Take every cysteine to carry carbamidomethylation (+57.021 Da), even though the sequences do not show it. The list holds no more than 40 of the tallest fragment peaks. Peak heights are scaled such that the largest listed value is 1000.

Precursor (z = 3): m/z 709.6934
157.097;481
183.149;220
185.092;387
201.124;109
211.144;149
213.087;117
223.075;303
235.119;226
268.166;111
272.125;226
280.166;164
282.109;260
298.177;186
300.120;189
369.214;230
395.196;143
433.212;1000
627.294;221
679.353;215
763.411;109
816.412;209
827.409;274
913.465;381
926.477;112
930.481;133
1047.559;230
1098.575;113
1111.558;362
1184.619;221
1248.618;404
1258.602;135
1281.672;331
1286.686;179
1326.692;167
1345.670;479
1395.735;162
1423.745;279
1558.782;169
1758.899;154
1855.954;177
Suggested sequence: GVDPSLVNPHGGAVSIGHPIGM[+15.9949], probability 99%
PTMs: oxidation on M22
Cleavages seen: 12 of 21
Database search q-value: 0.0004
Organism: Caenorhabditis elegans
Termini: one end was not made by the enzyme
Order not fixed by the main ion series: G1-V2, S5-L6, V7-N8, G11-A13, S15-I16, G17-H18, P19-I20, G21-M22
Fragment ions: {"b2": 157.097, "int. PI-CO": 183.149, "int. PS": 185.092, "int. SL": 201.124, "int. PI": 211.144, "int. DP": 213.087, "y2": 223.075, "int. PH": 235.119, "int. PIG": 268.166, "b3": 272.125, "int. PSL-H2O": 280.166, "int. DPS-H2O": 282.109, "int. PSL": 298.177, "int. DPS": 300.120, "y4-CH4SO": 369.214, "y4": 433.212, "y6": 627.294, "y8-CH4SO": 763.411, "y8": 827.409, "y9": 926.477, "y12-CH4SO": 1047.559, "y12": 1111.558, "y13-CH4SO": 1184.619, "y13": 1248.618, "y14-CH4SO": 1281.672, "y14": 1345.670, "y16": 1558.782, "y18": 1758.899, "y19": 1855.954}

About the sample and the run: Source species: Caenorhabditis elegans. The sample: strain: syp-4::ha(ie29); gfp::cosa-1(meIs8); genotype: HA-tagged SYP-4, GFP-tagged COSA-1; material: meiotic nuclei from germline; time: young adult (48 hours after L1); medium: peptone-enriched nematode growth medium with E. coli OP50; treatment: bait: anti-HA antibody (SYP-4::HA); extract: anti-HA immunoprecipitation, in-gel digestion. The peptides come from proteins digested with chymotrypsin.